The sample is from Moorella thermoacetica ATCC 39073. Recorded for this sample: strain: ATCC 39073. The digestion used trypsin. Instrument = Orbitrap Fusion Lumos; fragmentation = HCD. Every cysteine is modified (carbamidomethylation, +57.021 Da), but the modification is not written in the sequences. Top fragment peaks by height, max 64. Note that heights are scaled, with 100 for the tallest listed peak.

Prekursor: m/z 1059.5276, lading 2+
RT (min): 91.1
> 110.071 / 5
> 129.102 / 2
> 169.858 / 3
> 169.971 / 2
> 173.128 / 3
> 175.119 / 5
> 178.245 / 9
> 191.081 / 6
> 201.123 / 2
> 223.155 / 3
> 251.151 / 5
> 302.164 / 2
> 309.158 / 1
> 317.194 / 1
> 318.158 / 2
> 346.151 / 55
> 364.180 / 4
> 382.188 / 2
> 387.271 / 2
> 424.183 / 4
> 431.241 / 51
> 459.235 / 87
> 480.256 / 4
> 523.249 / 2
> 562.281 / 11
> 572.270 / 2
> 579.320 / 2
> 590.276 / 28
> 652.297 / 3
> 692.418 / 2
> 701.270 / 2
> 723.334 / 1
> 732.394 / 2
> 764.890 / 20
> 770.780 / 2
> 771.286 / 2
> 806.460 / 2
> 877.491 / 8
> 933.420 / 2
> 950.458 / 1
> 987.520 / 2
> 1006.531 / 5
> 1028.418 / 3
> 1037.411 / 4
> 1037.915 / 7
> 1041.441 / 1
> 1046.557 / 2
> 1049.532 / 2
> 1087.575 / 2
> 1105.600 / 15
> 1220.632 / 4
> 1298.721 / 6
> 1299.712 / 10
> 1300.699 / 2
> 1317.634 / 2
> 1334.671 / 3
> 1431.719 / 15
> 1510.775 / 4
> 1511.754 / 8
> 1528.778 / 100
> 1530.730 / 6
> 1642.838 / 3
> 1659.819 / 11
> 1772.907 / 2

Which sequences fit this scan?
(pyro)-QPHLMPPNDVEANLVYAAR
Probability: 0.99

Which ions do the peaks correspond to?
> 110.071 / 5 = immonium H
> 129.102 / 2 = ?
> 169.858 / 3 = ?
> 169.971 / 2 = ?
> 173.128 / 3 = ?
> 175.119 / 5 = y1+
> 178.245 / 9 = ?
> 191.081 / 6 = b2-H2O+
> 201.123 / 2 = ?
> 223.155 / 3 = internal HL-CO
> 251.151 / 5 = internal HL
> 302.164 / 2 = ?
> 309.158 / 1 = internal PPN
> 317.194 / 1 = y3+
> 318.158 / 2 = a3+
> 346.151 / 55 = b3+
> 364.180 / 4 = ?
> 382.188 / 2 = ?
> 387.271 / 2 = ?
> 424.183 / 4 = internal PPND
> 431.241 / 51 = a4+
> 459.235 / 87 = b4+
> 480.256 / 4 = y4+
> 523.249 / 2 = internal PPNDV
> 562.281 / 11 = a5+
> 572.270 / 2 = b5-H2O+
> 579.320 / 2 = y5+
> 590.276 / 28 = b5+
> 652.297 / 3 = internal PPNDVE
> 692.418 / 2 = ?
> 701.270 / 2 = ?
> 723.334 / 1 = ?
> 732.394 / 2 = ?
> 764.890 / 20 = y14++
> 770.780 / 2 = ?
> 771.286 / 2 = ?
> 806.460 / 2 = y7+
> 877.491 / 8 = y8+
> 933.420 / 2 = ?
> 950.458 / 1 = ?
> 987.520 / 2 = ?
> 1006.531 / 5 = y9+
> 1028.418 / 3 = ?
> 1037.411 / 4 = ?
> 1037.915 / 7 = ?
> 1041.441 / 1 = ?
> 1046.557 / 2 = ?
> 1049.532 / 2 = ?
> 1087.575 / 2 = ?
> 1105.600 / 15 = y10+
> 1220.632 / 4 = y11+
> 1298.721 / 6 = ?
> 1299.712 / 10 = ?
> 1300.699 / 2 = ?
> 1317.634 / 2 = y12-NH3+
> 1334.671 / 3 = y12+
> 1431.719 / 15 = y13+
> 1510.775 / 4 = y14-H2O+
> 1511.754 / 8 = y14-NH3+
> 1528.778 / 100 = y14+
> 1530.730 / 6 = ?
> 1642.838 / 3 = ?
> 1659.819 / 11 = y15+
> 1772.907 / 2 = y16+